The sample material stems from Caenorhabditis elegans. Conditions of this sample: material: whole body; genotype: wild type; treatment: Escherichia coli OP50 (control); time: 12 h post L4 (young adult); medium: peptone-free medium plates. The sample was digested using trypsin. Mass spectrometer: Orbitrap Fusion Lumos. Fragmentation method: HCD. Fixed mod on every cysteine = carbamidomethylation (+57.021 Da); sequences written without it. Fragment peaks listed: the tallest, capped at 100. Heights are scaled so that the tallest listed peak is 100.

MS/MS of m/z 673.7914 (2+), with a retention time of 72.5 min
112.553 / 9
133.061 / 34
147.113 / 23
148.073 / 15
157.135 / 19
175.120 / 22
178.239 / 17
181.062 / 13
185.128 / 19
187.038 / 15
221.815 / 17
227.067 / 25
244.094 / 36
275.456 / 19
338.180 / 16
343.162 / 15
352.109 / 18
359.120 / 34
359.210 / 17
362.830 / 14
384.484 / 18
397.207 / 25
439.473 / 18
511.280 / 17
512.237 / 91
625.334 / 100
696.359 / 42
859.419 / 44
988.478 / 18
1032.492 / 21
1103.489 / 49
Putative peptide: DQDEYAIN(deam)SYK
Est. probability: 99%
Other contenders: nothing close
Mods: deamidation on N8
Formula: C58H83N13O24
Monoisotopic mass: 1345.5674 Da
Share of listed intensity explained: 49%
Bond coverage: 7 of 10
From protein: Acetyl-CoA acetyltransferase homolog, mitochondrial (kat-1, Q22100)
Position in protein: 192-202
Observed mass: 1345.568 Da
Peak assignments: 147.113 y1, 157.135 int AI-CO, 185.128 int AI, 227.067 b2-NH3, 244.094 b2, 359.120 b3, 397.207 y3, 512.237 y4, 696.359 y6, 859.419 y7, 1103.489 y9